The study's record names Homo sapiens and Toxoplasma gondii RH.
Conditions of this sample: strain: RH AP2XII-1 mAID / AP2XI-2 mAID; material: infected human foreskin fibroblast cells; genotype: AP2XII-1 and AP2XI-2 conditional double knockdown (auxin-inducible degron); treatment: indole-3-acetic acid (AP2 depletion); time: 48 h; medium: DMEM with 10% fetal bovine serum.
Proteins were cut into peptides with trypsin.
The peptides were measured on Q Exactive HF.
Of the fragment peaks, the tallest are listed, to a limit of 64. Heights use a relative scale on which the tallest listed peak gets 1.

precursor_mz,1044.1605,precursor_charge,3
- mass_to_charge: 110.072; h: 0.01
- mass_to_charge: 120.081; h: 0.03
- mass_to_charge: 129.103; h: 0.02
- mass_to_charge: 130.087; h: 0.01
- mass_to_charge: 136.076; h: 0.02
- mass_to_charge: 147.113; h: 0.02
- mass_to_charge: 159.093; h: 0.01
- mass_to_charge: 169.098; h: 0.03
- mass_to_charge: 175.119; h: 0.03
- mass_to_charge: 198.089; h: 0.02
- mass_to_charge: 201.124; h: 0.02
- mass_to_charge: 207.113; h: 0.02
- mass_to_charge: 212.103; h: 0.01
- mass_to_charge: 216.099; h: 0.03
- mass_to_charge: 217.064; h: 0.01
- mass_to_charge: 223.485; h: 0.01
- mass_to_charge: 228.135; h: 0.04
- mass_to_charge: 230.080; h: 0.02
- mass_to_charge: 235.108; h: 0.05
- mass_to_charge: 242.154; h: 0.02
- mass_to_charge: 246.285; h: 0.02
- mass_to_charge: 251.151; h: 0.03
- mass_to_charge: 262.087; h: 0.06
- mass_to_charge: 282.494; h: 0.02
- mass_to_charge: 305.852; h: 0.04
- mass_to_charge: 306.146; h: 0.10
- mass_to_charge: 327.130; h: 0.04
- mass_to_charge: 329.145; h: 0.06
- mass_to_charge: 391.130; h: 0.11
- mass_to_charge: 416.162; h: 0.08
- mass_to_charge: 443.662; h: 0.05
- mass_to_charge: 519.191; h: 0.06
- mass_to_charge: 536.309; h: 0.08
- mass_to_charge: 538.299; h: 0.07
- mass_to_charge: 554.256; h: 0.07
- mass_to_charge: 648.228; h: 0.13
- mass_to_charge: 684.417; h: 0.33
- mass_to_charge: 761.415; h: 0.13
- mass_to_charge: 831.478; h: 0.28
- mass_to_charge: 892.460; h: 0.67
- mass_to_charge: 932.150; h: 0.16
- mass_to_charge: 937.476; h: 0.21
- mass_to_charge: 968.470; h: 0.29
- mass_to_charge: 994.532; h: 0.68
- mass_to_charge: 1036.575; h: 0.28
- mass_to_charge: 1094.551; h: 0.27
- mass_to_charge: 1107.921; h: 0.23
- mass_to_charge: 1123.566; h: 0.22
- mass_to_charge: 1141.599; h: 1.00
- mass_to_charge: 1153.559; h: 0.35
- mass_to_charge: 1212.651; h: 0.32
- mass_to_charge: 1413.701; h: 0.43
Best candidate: M[+15.9949]NEQEWNDVINTNLNSAFYFSSHIIK (90%)
Modifications: oxidation on M1
Theoretical neutral mass: 3129.4502 Da
Precursor mass error: +3.0 ppm
Matched intensity: 54%
Bonds covered: 11 of 25
From protein: 3-oxoacyl-[acyl-carrier-protein] reductase (BN1205_006670, B6KU18)
Location: 228-253
Measured neutral mass: 3129.460 Da
Residues whose order the peaks leave open: M1-N2, W6-L14, N15-S16, S21-I25
What each peak is: [(110.072, "Imm-H"), (120.081, "Imm-F"), (129.103, "y1-H2O"), (130.087, "y1-NH3"), (136.076, "Imm-Y"), (147.113, "y1"), (159.093, "Imm-W"), (198.089, "b2-CH4SO"), (207.113, "int FS-CO"), (216.099, "int NT"), (228.135, "int IN"), (230.080, "int ND"), (235.108, "int FS"), (251.151, "int HI"), (262.087, "b2"), (306.146, "int SAF"), (327.130, "b3-CH4SO"), (329.145, "int NDV"), (391.130, "b3"), (519.191, "b4"), (648.228, "b5"), (684.417, "y6"), (831.478, "y7"), (994.532, "y8"), (1141.599, "y9"), (1212.651, "y10"), (1413.701, "y12")]